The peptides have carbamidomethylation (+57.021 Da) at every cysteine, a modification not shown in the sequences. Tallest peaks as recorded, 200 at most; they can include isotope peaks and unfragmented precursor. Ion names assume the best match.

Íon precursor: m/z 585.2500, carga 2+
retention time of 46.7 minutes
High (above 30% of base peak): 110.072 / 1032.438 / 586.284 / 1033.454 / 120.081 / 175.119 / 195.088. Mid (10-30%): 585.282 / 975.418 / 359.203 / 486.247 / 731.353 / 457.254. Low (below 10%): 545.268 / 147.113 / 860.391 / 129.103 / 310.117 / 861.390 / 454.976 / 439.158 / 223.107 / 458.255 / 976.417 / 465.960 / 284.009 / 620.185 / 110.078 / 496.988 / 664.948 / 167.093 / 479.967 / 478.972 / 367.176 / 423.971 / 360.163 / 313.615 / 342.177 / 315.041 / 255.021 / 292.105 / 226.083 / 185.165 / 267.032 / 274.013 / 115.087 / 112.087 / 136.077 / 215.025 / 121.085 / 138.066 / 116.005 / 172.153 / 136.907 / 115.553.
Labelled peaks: 110.072 imm. H, 112.087 imm. R-NH3, 167.093 a2, 175.119 y1, 195.088 b2, 292.105 b3-H2O, 310.117 b3, 342.177 y3-NH3, 359.203 y3, 439.158 b4, 545.268 y5, 731.353 y6, 860.391 y7, 861.390 y7 M+1, 975.418 y8, 976.417 y8 M+1, 1032.438 y9
Peptide: HGDEWGEPSR 90%
Intensity explained: 50% | From protein: Putative E3 ubiquitin-protein ligase UNKL (UNKL, Q9H9P5) | Location: 254-263 | Species: Homo sapiens | Measured neutral mass: 1168.485 Da | Order not fixed by the main ion series: G6-E7, P8-S9

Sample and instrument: The specimen is from Homo sapiens. Sample details: strain: HEK293T; material: cells; method: Q Exactive, data-dependent MS/MS. The enzyme used for digestion was trypsin. Fragmentation method: HCD.